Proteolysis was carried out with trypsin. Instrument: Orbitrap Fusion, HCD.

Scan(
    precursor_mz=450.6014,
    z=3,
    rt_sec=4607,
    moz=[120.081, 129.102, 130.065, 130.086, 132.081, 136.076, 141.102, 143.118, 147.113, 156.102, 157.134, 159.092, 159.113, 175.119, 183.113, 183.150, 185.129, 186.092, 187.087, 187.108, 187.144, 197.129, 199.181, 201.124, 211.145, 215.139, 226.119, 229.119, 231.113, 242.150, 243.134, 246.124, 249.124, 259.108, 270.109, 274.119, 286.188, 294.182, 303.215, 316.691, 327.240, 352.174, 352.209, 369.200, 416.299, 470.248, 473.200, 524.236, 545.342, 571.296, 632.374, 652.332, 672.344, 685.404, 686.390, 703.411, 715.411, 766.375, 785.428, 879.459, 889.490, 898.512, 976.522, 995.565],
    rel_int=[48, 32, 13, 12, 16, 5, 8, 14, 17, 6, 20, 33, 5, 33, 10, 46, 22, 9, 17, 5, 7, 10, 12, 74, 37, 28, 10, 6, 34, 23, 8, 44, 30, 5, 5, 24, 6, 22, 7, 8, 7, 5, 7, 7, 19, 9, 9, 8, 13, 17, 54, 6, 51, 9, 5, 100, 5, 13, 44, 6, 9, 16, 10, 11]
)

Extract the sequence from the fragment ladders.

Precursor (3+) at m/z 450.6014: neutral mass 1348.782 Da.

y series | from C-terminus | start H2O + H+ (19.018):
y1 175.119: +156.101 = R
y3 369.200: +194.081 = a gap that could be G + H
y4 470.248: +101.048 = T
y5 571.296: +101.048 = T
y6 672.344: +101.048 = T
y7 785.428: +113.084 = L/I
y8 898.512: +113.084 = L/I
y9 995.565: +97.053 = P
Interval from the last y ion to the full peptide (MH+): 354.22 = unidentified residues

b-ion ladder, read starting at the N-terminus, from a single proton (1.007):
b2 185.129: +184.122 = a gap that could be A + L/I
b3 242.150: +57.021 = G

Joining the ladders at b 242.150 and y 995.565: 113.08 = L/I

What the steps support is {184.122}GLPLLTTT{194.081}R; they leave the rest open. Leu and Ile weigh the same, so both are written L.

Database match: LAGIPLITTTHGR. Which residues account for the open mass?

The gap of 184.122 is LA, calculated 184.121.
The gap of 194.081 is HG, calculated 194.080.
Peptide mass: 1348.783 Da (calculated).

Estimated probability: 99%
Fragment ions: a2 at 157.134, y1 at 175.119, b2 at 185.129, b3 at 242.150, y3-NH3 at 352.174, y3 at 369.200, y4 at 470.248, y5 at 571.296, y6 at 672.344, y7 at 785.428, y8 at 898.512, y9 at 995.565
Probable second peptide in the scan: DLELINKDDFK, 3+, precursor 450.57. Ions: y1 at 147.113, b2 at 229.119, y2 at 294.182, y4 at 524.236, y5 at 652.332, y6 at 766.375, y7 at 879.459